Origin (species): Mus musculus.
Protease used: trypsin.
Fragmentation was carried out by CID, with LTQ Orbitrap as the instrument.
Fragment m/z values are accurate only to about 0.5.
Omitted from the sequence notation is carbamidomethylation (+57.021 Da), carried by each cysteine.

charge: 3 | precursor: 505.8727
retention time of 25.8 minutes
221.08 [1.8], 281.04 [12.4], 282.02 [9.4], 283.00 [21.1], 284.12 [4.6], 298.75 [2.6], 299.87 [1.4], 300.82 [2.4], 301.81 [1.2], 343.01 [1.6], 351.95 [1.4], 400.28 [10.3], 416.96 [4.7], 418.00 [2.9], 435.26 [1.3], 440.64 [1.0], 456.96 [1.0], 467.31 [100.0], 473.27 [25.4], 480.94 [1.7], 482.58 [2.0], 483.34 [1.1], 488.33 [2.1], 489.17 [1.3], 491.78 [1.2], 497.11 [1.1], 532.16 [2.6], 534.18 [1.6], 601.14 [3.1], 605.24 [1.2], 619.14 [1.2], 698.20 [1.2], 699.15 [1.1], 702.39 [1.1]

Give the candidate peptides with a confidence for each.
ERS(ph)PS(ph)PPAVQCK (0.99)

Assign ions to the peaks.
precursor-H3PO4+++ (473.27) | y(7)++ (400.28) | b(8)-H2O++ (482.58)